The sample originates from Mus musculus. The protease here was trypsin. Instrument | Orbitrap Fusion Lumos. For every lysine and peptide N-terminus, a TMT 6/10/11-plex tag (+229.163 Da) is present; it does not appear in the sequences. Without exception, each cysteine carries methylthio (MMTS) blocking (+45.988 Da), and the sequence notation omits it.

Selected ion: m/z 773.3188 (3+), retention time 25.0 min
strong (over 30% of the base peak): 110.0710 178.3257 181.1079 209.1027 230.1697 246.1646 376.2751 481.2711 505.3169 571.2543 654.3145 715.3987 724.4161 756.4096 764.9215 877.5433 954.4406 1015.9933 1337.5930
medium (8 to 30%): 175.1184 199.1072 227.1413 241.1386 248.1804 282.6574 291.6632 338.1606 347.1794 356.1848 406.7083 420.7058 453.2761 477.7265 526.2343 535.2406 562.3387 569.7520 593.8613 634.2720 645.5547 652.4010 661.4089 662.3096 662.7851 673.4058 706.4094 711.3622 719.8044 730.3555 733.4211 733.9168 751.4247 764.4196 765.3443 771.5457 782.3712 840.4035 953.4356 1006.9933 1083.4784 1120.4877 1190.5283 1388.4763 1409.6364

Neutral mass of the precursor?
2316.935 Da. Working: subtract the proton mass 1.00728 from the m/z, then multiply by 3.

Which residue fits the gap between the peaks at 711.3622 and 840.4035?
The observed gap, 129.0413, agrees with the residue mass of glutamate (E), 129.0426.

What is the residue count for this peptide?
It has 16 residues.

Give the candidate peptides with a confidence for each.
GGHTEENDS[Phospho]EGNQCEK [confident]

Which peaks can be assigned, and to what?
  110.0710 Imm-H
  230.1697 intact tag
  241.1386 b3^2
  282.6574 b4-H2O^2
  291.6632 b4^2
  347.1794 b5-H2O^2
  356.1848 b5^2
  376.2751 y1
  420.7058 b6^2
  453.2761 a3
  477.7265 b7^2
  481.2711 b3
  505.3169 y2
  526.2343 b8-H2O^2
  535.2406 b8^2
  569.7520 b9-H3PO4^2
  634.2720 b10-H3PO4^2
  654.3145 y3
  662.7851 b11-H3PO4^2
  711.3622 b5
  719.8044 b12-H3PO4^2
  765.3443 y4-NH3
  782.3712 y4
  840.4035 b6
  953.4356 y6
  954.4406 b7